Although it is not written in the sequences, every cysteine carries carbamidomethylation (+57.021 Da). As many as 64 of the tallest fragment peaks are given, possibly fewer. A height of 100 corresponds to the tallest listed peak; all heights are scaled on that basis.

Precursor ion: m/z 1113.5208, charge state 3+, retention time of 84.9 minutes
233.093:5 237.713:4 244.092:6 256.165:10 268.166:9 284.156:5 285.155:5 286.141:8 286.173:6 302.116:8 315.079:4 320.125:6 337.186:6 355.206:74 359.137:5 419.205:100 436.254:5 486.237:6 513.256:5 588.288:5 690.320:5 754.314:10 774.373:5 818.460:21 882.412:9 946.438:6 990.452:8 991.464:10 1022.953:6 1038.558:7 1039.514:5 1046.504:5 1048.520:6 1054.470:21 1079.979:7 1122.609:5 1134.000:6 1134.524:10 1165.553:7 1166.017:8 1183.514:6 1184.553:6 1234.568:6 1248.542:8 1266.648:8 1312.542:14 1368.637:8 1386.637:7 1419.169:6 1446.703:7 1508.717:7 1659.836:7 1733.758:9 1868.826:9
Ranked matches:
  ALTSMTGFSLGDILAQCFIEEGDKGYDPM[+15.9949]R	fairly confident, 90%
Elemental formula: C144H224N36O49S3
Theoretical neutral mass: 3337.5305 Da
Error: +3.0 ppm
Bond coverage: 8 of 29
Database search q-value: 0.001
From protein: Mpv17-like protein 2 (PTTT1_LOCUS23503, A0A8J9X502)
Organism: Phaeodactylum tricornutum
Precursor neutral mass: 3337.541 Da
Order not shown by the fragments: A1-T3, S4-I13, L14-I19, G22-D23, G25-D27, P28-R30
Annotated peaks:
419.21 → y3
754.31 → y6
882.41 → y7
1054.47 → y9
1183.51 → y10
1312.54 → y11
1022.95 → y17^2
286.17 → b3
355.21 → y3-64
690.32 → y6-64
1248.54 → y11-64
268.17 → b3-18
486.24 → b5-18
1048.52 → b11-18
286.14 → LGD internal
302.12 → TSM-18 internal
320.13 → TSM internal

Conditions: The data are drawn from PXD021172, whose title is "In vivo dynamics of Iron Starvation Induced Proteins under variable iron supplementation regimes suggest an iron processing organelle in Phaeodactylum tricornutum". Derived from Phaeodactylum tricornutum. Digestion was done with trypsin. The data come from Q Exactive Plus.